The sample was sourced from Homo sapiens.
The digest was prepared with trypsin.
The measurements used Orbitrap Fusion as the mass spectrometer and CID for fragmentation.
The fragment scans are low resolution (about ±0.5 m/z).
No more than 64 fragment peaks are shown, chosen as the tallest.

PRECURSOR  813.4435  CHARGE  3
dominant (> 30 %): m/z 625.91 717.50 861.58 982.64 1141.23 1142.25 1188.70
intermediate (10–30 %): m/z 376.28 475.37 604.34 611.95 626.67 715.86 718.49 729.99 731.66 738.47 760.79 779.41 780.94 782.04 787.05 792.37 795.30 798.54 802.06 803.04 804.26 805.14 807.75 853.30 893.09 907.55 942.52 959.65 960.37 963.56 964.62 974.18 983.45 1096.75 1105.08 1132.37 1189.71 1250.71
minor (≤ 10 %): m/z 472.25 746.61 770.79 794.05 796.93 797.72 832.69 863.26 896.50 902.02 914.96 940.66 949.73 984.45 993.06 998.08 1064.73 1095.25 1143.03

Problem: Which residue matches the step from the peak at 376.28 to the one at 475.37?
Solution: The spacing comes out at 99.09. That corresponds to valine (V), residue mass 99.07.

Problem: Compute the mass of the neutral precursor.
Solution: 2437.309 Da, calculated as (m/z − 1.00728) × 3.

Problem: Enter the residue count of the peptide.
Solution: Its length is 14 residues.

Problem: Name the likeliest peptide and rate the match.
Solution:
- (tmt)-NQC(cam)NFK(tmt)PQMDLEVK(tmt) 99%

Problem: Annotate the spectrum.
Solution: 376.28 y1, 472.25 b2, 475.37 y2, 604.34 y3 or a3, 625.91 b6(2+), 717.50 y4, 718.49 y4 13C, 738.47 b8(2+), 807.75 p-H2O(3+), 861.58 b10(2+), 963.56 y6, 982.64 b12(2+), 1188.70 y8, 1189.71 y8 13C, 1250.71 b6

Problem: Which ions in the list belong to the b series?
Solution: b2, b6, b8, b10 and b12.

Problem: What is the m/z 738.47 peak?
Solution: At m/z 738.47 the ion is b8(2+), which denotes the first 8 residues (NQCNFKPQ), charge 2+.